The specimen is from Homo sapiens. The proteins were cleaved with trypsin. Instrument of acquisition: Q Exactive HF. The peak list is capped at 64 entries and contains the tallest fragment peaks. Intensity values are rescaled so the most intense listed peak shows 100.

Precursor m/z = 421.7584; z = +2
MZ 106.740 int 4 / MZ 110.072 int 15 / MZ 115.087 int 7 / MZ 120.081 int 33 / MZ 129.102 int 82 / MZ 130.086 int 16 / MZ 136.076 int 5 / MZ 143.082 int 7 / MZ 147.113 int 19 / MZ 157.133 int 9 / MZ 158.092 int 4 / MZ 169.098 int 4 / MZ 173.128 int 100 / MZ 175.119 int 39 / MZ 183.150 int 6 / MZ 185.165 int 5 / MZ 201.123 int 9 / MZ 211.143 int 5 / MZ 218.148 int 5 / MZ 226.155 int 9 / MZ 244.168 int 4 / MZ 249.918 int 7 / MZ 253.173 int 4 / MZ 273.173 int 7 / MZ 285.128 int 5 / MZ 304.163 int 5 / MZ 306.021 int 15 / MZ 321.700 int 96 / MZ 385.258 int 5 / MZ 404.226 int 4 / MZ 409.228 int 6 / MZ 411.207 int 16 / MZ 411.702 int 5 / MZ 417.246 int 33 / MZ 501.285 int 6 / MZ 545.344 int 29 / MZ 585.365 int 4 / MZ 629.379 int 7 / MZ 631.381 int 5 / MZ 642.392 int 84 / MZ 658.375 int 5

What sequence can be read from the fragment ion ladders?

Precursor (2+) at m/z 421.7584: neutral mass 841.502 Da.

Starting from water plus a proton (19.018), the y series reads from the C-terminus:
y1 175.119: +156.101 = R
y2 304.163: +129.044 = E
y3 417.246: +113.083 = L/I
y4 545.344: +128.098 = K
y5 642.392: +97.048 = P
Gap from the last y ion to MH+: 200.12 = maybe L/I + S, or T + V; order not shown

These steps get as far as <200.12>PKLER, leaving the gaps open. L stands for leucine or isoleucine, which have the same mass.

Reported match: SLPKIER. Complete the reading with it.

200.12: SL, 200.116 by calculation
Whole peptide: calculated 841.502 Da, measured 841.502.

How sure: 0.98
Explained peaks:
- 175.119: y1
- 304.163: y2
- 417.246: y3
- 545.344: y4
- 273.173: y4++
- 642.392: y5
- 321.700: y5++
- 201.123: b2
- 158.092: y1-NH3
- 173.128: a2
- 183.150: int. LP-CO
- 211.143: int. LP
- 226.155: int. PK